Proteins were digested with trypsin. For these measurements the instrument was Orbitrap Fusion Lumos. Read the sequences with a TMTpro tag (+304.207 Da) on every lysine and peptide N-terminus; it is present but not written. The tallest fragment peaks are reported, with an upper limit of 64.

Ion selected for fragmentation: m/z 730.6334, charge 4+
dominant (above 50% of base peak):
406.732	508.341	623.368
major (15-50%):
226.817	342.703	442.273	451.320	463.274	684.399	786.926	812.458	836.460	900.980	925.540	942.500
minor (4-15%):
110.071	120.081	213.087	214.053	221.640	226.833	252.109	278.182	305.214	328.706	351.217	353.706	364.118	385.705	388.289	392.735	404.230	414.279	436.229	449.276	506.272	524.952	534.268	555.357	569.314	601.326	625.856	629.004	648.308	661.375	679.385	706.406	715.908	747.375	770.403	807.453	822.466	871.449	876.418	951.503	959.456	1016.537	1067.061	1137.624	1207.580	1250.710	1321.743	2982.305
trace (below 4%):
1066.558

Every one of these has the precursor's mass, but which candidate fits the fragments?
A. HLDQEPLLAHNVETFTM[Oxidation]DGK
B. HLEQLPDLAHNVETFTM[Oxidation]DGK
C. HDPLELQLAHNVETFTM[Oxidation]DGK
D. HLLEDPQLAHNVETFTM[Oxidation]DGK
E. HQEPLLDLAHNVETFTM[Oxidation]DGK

B; HLEQLPDLAHNVETFTM[Oxidation]DGK. Number of matched b and y ions: 22 for A, 28 for B, 20 for C, 22 for D and 20 for E.

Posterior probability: 99%
Assigned peaks: 451.320 = y(1), 508.341 = y(2), 623.368 = y(3), 770.403 = y(4), 385.705 = y(4)^2, 871.449 = y(5), 436.229 = y(5)^2, 442.273 = b(1), 221.640 = b(1)^2, 555.357 = b(2), 278.182 = b(2)^2, 684.399 = b(3), 342.703 = b(3)^2, 812.458 = b(4), 406.732 = b(4)^2, 925.540 = b(5), 463.274 = b(5)^2, 1137.624 = b(7), 569.314 = b(7)^2, 1250.710 = b(8), 625.856 = b(8)^2, 1321.743 = b(9), 661.375 = b(9)^2, 786.926 = b(11)^2, 524.952 = b(11)^3, 836.460 = b(12)^2, 900.980 = b(13)^2, 951.503 = b(14)^2, 706.406 = y(4)-CH4SO, 353.706 = y(4)-CH4SO^2, 807.453 = y(5)-CH4SO, 404.230 = y(5)-CH4SO^2, 942.500 = b(14)-H2O^2, 1066.558 = b(16)-H2O^2, 414.279 = a(1), 213.087 = int PD, 252.109 = int HN, 364.118 = int TM[Oxidation]D, 534.268 = int PDLAH, 648.308 = int PDLAHN, 110.071 = imm(H), 120.081 = imm(F), 305.214 = tag ion, 1067.061 = b(16)-H2O^2+i